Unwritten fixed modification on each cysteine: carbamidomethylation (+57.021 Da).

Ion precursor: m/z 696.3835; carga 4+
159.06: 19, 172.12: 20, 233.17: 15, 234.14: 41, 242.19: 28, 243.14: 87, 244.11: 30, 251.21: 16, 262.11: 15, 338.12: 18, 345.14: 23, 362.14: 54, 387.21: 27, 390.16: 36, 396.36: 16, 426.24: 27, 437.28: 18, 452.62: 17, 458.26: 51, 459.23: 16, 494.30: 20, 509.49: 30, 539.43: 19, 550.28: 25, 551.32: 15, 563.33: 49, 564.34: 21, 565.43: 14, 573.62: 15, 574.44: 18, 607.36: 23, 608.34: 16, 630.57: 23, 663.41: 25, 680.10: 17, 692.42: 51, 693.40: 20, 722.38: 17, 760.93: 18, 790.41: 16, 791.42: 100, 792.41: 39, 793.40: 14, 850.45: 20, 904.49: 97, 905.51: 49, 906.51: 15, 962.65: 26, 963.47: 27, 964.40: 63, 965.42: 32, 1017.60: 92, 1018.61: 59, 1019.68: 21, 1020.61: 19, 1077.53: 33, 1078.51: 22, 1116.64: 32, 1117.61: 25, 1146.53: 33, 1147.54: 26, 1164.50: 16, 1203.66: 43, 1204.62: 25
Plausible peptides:
1. AGNFIGWLHIDGANLSVLLVEHALSK[Label:13C(6)15N(2)], probability 0.99
Modified residues: a heavy SILAC label on K26 | Chemical formula: C122[13C]6H200N32[15N]2O35 | Monoisotopic mass: 2781.5057 Da | Cleavages seen: 13 of 25 | Protein match: Staphylococcal nuclease domain-containing protein 1 (SND1, Q7KZF4) | Residues: 604-629 | Taxon: Homo sapiens
Fragment ions: W immonium = 159.06, y2 = 242.19, b3 = 243.14, b4 = 390.16, y7++ = 396.36, y4 = 426.24, y9++ = 509.49, y5 = 563.33, y5 isotope = 564.34, y6 = 692.42, y6 isotope = 693.40, y21+++ = 760.93, b15++ = 790.41, y7 = 791.42, y7 isotope = 792.41, y8 = 904.49, y8 isotope = 905.51, y18++ = 962.65, y9 = 1017.60, y9 isotope = 1018.61, y10 = 1116.64, y10 isotope = 1117.61, y11 = 1203.66, y11 isotope = 1204.62

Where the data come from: Material from Homo sapiens was analysed. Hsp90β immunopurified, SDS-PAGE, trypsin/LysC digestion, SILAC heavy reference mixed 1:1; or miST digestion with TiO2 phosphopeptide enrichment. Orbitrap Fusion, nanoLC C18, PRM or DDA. The measurements were made on Orbitrap Fusion. Fragment tolerance: 0.5 m/z.